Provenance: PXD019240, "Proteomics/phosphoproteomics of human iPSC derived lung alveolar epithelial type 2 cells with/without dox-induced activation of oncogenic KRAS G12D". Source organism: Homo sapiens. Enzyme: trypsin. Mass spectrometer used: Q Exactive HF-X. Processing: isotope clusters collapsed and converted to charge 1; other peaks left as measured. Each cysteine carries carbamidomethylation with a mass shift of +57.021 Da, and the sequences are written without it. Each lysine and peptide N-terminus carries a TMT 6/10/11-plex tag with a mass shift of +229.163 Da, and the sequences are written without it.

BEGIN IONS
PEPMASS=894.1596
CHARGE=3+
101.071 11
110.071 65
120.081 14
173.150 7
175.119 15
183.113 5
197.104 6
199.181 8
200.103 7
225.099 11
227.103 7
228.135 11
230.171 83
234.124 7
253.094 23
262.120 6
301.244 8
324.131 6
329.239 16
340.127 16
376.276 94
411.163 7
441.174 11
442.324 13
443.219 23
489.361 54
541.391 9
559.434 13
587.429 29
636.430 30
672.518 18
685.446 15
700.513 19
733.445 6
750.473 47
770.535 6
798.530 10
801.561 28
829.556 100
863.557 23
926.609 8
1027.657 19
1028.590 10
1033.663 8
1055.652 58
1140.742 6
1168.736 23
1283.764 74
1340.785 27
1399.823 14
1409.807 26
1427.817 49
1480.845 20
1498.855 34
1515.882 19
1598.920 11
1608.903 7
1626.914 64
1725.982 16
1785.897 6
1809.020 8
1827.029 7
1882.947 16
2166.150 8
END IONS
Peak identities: immonium Q (101.071), immonium H (110.071), y1 (175.119), whole tag (230.171), a1 (301.244), b1 (329.239), b2 (442.324), y3 (443.219), b3 (541.391), b5 (685.446), a6 (770.535), b6 (798.530), y6 (1028.590), b12 (1409.807), y13 (1785.897), y14 (1882.947)
Sequences that fit:
1) VLVSGLPPSGSWQDLKDHMR | 99%
PTMs: only the fixed ones
Molecular formula: C114[13C]8H196N30[15N]2O33S
Calculated mass: 2679.4572 Da
Backbone bonds with an ion: 10 of 19
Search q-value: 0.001
Protein: Serine/arginine-rich splicing factor 9 (SRSF9, Q13242)
Residues: 113-132